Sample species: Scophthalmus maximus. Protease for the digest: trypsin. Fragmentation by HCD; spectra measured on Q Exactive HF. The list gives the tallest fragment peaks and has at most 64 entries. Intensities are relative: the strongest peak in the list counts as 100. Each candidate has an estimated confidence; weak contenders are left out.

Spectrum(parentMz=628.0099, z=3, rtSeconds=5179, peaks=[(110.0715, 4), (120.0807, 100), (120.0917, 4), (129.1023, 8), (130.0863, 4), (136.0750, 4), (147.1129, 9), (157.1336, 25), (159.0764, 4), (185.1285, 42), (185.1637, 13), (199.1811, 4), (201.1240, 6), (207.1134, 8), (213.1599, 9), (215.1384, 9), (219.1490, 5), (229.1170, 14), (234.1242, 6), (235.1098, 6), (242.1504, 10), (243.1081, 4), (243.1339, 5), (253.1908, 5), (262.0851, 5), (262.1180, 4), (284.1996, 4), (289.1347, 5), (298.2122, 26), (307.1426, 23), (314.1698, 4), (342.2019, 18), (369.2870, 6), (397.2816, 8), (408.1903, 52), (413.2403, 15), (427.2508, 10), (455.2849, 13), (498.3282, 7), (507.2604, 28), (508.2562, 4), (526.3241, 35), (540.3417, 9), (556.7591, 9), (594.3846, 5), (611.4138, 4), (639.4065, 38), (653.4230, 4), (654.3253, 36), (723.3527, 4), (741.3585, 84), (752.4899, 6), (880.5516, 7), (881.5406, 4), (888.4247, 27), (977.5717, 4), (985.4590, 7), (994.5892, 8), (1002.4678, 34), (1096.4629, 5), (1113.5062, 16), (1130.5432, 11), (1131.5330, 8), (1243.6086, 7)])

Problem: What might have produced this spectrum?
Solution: LALVEILQNFSFVTC(cam)K (near certain, 99%)

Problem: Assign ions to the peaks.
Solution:
* 147.11 = y1
* 307.14 = y2
* 408.19 = y3
* 507.26 = y4
* 654.33 = y5
* 741.36 = y6
* 888.42 = y7
* 1002.47 = y8
* 1130.54 = y9
* 1243.61 = y10
* 185.13 = b2
* 298.21 = b3
* 397.28 = b4
* 526.32 = b5
* 639.41 = b6
* 752.49 = b7
* 880.55 = b8
* 994.59 = b9
* 129.10 = y1-H2O
* 130.09 = y1-NH3
* 289.13 = y2-H2O
* 723.35 = y6-H2O
* 1113.51 = y9-NH3
* 556.76 = y9-H2O++
* 977.57 = b9-NH3
* 157.13 = a2
* 369.29 = a4
* 498.33 = a5
* 611.41 = a6
* 185.16 = internal-LV-CO
* 201.12 = internal-VT
* 213.16 = internal-LV
* 215.14 = internal-EI-CO
* 229.12 = internal-VE
* 234.12 = internal-NF-CO
* 242.15 = internal-LQ
* 243.11 = internal-QN
* 243.13 = internal-EI
* 262.09 = internal-TC(cam)
* 262.12 = internal-NF
* 342.20 = internal-LVE
* 413.24 = internal-ALVE
* 455.28 = internal-LVEI
* 120.08 = imm. F